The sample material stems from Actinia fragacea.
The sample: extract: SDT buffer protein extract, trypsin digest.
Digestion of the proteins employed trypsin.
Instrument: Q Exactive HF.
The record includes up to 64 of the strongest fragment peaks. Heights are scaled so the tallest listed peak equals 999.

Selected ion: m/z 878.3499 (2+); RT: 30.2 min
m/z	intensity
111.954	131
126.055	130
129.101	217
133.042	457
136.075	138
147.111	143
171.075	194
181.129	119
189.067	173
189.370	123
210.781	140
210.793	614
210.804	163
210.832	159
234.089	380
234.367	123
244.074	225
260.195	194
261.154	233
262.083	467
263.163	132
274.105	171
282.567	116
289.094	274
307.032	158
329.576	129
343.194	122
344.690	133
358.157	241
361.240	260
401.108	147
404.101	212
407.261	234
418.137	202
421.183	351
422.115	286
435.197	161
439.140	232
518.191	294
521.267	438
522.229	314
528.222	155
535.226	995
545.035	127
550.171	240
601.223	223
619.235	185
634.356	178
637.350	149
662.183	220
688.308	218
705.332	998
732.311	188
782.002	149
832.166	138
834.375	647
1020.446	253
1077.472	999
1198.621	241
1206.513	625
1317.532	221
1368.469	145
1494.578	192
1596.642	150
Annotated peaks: y1-18 (129.101), a1 (133.042), y1 (147.111), a2 (234.089), b2-18 (244.074), y2 (261.154), b2 (262.083), internal C(cam)Q (289.094), b3-18 (404.101), internal C(cam)QE (418.137), y3 (421.183), b3 (422.115), y4 (535.226), b4 (550.171), b5-17 (662.183), y6-17 (688.308), y6 (705.332), y7 (834.375), y8 (1020.446), y9 (1077.472), y10 (1206.513), y11-17 (1317.532)
What it could be: {"C(cam)TC(cam)QEGWEGINC(cam)NK": "99%"}
Formula: C69H106N22O26S3
Monoisotopic mass: 1754.6811 Da
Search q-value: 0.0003
Source protein: Fibrillin-2-like (LOC116301284, A0A6P8IHD2)
Position in protein: 1006-1019